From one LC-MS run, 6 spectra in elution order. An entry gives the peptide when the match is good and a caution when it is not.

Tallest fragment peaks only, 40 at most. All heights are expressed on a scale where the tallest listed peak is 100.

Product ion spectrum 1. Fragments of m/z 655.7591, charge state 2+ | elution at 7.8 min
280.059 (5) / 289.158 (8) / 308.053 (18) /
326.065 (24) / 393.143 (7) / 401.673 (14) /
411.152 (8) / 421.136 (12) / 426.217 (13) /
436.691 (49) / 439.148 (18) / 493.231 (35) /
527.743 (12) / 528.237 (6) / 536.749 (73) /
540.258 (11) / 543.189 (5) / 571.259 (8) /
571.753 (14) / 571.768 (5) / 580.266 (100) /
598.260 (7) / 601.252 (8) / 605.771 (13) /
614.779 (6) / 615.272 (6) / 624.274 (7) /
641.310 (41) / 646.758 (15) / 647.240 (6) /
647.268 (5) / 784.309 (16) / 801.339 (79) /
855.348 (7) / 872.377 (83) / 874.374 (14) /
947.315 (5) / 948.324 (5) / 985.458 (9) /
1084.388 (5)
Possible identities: unknown

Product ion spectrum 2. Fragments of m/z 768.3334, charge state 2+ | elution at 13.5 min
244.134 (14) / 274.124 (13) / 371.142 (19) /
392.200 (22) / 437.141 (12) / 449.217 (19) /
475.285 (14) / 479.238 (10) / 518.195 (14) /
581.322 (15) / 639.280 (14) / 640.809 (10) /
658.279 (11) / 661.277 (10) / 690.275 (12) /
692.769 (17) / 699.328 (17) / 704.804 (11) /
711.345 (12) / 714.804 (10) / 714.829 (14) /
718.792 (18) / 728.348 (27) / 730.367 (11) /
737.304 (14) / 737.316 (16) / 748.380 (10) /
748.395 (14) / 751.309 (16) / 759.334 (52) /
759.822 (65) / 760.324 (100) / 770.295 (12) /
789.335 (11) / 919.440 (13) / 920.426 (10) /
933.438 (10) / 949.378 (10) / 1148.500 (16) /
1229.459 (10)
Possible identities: unassigned

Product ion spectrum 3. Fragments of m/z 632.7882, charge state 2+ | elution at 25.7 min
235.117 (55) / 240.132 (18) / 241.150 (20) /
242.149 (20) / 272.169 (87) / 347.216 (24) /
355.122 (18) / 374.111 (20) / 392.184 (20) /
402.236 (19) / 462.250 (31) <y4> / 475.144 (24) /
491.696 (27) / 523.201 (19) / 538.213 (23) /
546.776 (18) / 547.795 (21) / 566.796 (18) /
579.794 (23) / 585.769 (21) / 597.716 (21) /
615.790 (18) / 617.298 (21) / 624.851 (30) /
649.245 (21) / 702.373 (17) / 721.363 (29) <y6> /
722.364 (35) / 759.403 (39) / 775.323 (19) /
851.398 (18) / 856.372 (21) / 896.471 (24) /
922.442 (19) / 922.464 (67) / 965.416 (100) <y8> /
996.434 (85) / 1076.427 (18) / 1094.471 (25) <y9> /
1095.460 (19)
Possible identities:
1) GLEDEC(cam)VTDVK, 75%

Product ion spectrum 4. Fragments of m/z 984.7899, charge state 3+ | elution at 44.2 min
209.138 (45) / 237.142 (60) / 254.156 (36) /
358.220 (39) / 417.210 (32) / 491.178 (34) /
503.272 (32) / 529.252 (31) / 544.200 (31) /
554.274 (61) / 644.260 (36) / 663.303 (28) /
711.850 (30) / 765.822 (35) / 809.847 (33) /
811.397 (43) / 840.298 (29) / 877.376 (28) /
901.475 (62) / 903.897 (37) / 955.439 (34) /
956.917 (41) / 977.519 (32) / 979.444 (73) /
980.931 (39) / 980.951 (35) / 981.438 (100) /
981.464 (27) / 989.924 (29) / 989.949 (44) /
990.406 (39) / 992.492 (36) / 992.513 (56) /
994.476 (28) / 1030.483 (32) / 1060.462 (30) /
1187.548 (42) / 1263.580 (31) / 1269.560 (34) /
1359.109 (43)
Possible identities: unidentified

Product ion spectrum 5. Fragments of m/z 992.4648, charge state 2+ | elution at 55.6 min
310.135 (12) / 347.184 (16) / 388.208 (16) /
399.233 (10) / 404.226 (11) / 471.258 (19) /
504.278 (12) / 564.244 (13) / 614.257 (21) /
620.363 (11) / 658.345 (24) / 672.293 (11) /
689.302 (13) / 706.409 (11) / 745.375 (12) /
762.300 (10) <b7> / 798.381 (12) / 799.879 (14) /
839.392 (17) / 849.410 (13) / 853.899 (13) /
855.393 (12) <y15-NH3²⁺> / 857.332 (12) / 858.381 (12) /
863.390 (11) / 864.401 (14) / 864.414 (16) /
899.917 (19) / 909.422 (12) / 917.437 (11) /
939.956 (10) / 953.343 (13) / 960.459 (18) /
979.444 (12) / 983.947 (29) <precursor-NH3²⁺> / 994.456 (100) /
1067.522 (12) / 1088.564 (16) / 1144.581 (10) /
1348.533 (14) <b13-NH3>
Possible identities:
1) GEAPEMFTSESAQTFPVR, 55%

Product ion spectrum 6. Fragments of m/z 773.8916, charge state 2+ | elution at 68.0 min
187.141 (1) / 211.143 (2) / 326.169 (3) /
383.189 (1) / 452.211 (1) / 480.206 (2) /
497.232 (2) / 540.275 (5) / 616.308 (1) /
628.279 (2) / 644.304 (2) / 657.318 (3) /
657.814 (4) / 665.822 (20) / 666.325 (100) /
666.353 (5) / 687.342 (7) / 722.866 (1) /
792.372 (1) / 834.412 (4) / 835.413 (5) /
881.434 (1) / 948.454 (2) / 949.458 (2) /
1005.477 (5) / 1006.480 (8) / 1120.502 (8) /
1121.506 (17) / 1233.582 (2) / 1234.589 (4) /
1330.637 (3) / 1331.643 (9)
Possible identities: no reliable match
Some peaks fit a peptide that may have been co-isolated: TIPIDGNFFTYTR [z=2] - y4 540.275, y5 687.342, y6 834.412, y7 948.454, y8 1005.477, y9 1120.502, y10 1233.582, y11 1330.637

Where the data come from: The sample is from Homo sapiens. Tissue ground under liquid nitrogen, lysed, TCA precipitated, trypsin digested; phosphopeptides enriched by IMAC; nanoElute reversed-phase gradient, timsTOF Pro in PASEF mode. Conditions of this sample: material: esophagogastric junction tissue. Proteins were digested with trypsin.